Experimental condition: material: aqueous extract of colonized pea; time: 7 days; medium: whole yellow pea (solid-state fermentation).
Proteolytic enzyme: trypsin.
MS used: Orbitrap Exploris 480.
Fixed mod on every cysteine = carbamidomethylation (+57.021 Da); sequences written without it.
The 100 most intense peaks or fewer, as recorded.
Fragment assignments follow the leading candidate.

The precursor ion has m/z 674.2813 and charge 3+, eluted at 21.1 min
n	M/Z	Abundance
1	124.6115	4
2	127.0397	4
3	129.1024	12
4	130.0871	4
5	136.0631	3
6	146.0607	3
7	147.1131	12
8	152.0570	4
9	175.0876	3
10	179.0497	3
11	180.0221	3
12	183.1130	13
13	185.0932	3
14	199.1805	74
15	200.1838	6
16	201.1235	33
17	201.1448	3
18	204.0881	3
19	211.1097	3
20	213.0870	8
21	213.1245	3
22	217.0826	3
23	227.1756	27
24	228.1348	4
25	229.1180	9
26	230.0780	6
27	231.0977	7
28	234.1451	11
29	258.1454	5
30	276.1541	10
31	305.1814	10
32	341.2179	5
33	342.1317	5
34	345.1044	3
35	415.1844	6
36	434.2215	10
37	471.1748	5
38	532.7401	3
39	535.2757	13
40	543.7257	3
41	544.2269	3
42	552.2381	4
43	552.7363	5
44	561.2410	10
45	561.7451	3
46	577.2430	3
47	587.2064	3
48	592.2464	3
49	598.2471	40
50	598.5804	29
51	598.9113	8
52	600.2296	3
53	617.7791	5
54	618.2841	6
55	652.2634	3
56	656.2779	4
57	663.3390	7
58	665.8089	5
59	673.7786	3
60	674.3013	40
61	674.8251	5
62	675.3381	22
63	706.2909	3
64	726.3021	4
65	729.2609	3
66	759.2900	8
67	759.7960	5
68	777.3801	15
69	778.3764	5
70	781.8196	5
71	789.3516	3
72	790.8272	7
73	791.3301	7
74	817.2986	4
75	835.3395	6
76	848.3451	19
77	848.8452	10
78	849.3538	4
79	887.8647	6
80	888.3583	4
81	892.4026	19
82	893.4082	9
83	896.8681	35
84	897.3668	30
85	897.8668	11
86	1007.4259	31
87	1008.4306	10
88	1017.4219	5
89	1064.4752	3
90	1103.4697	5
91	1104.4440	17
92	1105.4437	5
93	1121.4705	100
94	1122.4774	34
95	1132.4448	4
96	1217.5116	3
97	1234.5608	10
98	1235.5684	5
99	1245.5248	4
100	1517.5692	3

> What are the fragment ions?
147.11 → y1 +K
276.15 → y2 +E
577.24 → y5 +EGD
706.29 → y6 +E
835.34 → y7 +E
1064.48 → y9 +TK
532.74 → y9²⁺
726.30 → y12²⁺ +EEE
790.83 → y13²⁺ +E
848.35 → y14²⁺ +D
896.87 → y15²⁺ +P
598.25 → y15³⁺
229.12 → b2 +EV
129.10 → y1-H2O
130.09 → y1-NH3
258.15 → y2-H2O
781.82 → y13-H2O²⁺
887.86 → y15-H2O²⁺
211.11 → b2-H2O
552.24 → b5-H2O
201.12 → a2
342.13 → int(PDE)
471.17 → int(PDEE)
729.26 → int(PDEEEE)
598.58 → y15³⁺+i
598.91 → y15³⁺+2i
791.33 → y13²⁺+i
848.85 → y14²⁺+i
849.35 → y14²⁺+2i
897.37 → y15²⁺+i
897.87 → y15²⁺+2i

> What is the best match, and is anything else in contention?
  EVPDEEEETKEEEGDEK	confident
Apparently also in the isolation window: LLNDDNQTEASK/2 at m/z 674.32, with b2 227.18, y2 234.15, y3 305.18, b3 341.22, y4 434.22, y5 535.28, y8 892.40, y9 1007.43, y10 1121.47, y11 1234.56